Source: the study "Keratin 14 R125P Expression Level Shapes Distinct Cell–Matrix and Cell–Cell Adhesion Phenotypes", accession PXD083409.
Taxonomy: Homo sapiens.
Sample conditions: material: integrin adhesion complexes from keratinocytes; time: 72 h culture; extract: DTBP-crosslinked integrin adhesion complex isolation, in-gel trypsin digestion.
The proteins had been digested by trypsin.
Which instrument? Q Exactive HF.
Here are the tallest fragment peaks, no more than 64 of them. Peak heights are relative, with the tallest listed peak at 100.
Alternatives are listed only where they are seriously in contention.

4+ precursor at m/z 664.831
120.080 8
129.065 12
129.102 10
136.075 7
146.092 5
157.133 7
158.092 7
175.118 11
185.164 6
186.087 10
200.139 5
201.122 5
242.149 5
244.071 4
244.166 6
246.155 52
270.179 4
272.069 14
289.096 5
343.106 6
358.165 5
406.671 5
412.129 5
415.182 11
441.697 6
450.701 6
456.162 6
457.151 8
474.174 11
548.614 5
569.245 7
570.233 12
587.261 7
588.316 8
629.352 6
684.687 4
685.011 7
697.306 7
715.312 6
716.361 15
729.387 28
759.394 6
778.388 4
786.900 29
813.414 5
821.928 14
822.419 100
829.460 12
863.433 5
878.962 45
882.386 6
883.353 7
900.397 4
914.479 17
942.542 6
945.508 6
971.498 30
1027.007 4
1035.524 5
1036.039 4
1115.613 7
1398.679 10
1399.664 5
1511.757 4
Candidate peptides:
1) QC[Carbamidomethyl]ANLQNAIADAEQ[Deamidated]RGELALKDAR, 75%
2) something unlisted, 25%
Precursor neutral mass: 2655.295 Da
Assignments: 158.092 is y1-NH3; 175.118 is y1; 186.087 is int(AN); 242.149 is int(LQ); 246.155 is y2; 272.069 is b2-NH3; 289.096 is b2; 343.106 is b3-NH3; 456.162 is b4-H2O; 457.151 is b4-NH3; 474.174 is b4; 548.614 is y15+++; 569.245 is b5-H2O; 570.233 is b5-NH3; 587.261 is b5; 629.352 is y11++; 697.306 is b6-H2O; 715.312 is b6; 729.387 is y13++; 778.388 is y14-NH3++; 786.900 is y14++; 813.414 is y15-H2O++; 822.419 is y15++; 878.962 is y16++; 882.386 is b8-H2O; 900.397 is b8; 914.479 is y17++; 971.498 is y18++; 1027.007 is y19-NH3++; 1035.524 is y19++